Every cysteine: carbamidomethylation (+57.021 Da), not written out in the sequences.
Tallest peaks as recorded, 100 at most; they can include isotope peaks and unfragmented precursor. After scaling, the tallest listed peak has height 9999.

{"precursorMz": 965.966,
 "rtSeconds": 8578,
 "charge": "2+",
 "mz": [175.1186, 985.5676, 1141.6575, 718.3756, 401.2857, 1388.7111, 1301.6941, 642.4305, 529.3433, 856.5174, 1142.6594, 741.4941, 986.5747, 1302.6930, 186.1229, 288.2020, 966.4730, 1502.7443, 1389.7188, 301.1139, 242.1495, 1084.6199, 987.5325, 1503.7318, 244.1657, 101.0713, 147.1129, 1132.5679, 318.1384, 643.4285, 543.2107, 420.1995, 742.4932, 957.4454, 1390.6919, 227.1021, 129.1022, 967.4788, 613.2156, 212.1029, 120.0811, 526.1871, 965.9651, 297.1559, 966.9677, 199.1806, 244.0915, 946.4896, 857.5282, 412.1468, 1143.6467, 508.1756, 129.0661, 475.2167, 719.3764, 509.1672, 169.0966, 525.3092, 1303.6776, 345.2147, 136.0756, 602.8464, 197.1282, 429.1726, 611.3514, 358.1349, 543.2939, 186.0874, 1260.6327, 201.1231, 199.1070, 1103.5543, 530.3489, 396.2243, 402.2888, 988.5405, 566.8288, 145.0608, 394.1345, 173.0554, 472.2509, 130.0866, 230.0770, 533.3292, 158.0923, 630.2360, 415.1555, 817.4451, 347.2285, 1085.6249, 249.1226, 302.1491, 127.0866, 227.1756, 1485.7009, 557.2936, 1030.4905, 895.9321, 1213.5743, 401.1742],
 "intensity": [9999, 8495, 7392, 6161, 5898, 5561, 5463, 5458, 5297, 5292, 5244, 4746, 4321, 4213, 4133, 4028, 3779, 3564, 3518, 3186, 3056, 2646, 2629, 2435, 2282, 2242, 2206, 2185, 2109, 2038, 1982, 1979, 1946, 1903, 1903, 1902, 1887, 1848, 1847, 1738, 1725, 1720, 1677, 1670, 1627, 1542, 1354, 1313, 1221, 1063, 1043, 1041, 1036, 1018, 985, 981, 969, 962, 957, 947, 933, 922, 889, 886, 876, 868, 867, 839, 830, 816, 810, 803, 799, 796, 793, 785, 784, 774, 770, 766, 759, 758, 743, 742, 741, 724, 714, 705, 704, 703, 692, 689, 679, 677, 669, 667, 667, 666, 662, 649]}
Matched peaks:
175.12: y1
288.20: y2
401.29: y3
529.34: y4
642.43: y5
741.49: y6
856.52: y7
985.57: y8
1084.62: y9
1141.66: y10
1301.69: y11
1388.71: y12
1502.74: y13
129.07: b2
244.09: b3
301.11: b4
429.17: b5
543.21: b6
630.24: b7
158.09: y1-NH3
412.15: b5-NH3
526.19: b6-NH3
613.22: b7-NH3
101.07: a2
401.17: a5
957.45: precursor-NH3++
965.97: precursor++
145.06: internal GN[+0.9840]-CO
173.06: internal GN[+0.9840]
186.09: internal GQ
199.18: internal LL-CO
227.18: internal LL
230.08: internal GN[+0.9840]G
242.15: internal LQ
358.13: internal GN[+0.9840]GQ
415.16: internal N[+0.9840]GQN
402.29: y3 M+1
530.35: y4 M+1
643.43: y5 M+1
742.49: y6 M+1
857.53: y7 M+1
966.47: precursor++ M+1
966.97: precursor++ M+2
986.57: y8 M+1
1085.62: y9 M+1
1142.66: y10 M+1
1302.69: y11 M+1
1389.72: y12 M+1
Peptide matches: {"AGN[+0.9840]GQNSCGVEDVLQLLR": 0.99}
Mods: deamidation on N3; Molecular formula: C78H131N25O30S; Cleavages seen: 16 of 17; Protein: E3 ubiquitin-protein ligase HECTD1 (HECTD1, Q9ULT8); Protein positions: 1988-2005

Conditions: This one is from Homo sapiens. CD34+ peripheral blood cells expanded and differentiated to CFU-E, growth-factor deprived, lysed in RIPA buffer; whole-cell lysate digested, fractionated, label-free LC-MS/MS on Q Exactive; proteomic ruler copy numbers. Sample conditions: strain: primary erythroid progenitor (CFU-E) cells; material: whole cell lysate; clinical group: healthy donor; treatment: unstimulated, growth factor deprived; method: label-free LC-MS/MS, Q Exactive. The protease used was trypsin. Which fragmentation method? HCD.